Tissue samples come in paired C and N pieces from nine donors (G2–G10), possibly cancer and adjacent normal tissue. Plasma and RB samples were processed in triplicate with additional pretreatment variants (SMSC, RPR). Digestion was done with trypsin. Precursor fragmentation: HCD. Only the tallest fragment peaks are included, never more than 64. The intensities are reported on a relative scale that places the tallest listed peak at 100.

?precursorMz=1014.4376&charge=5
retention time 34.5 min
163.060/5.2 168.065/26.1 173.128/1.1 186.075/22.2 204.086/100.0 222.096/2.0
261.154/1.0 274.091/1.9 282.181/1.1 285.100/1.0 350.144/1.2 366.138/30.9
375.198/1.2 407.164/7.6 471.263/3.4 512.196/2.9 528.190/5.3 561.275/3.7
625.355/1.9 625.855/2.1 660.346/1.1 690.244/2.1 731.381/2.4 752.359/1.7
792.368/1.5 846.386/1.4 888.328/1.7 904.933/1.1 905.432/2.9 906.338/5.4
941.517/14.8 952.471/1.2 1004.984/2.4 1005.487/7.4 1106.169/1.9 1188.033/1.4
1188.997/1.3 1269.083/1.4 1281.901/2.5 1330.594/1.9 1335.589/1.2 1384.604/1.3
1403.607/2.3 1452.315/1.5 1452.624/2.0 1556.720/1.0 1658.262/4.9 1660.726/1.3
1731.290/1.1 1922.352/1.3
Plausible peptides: no confident match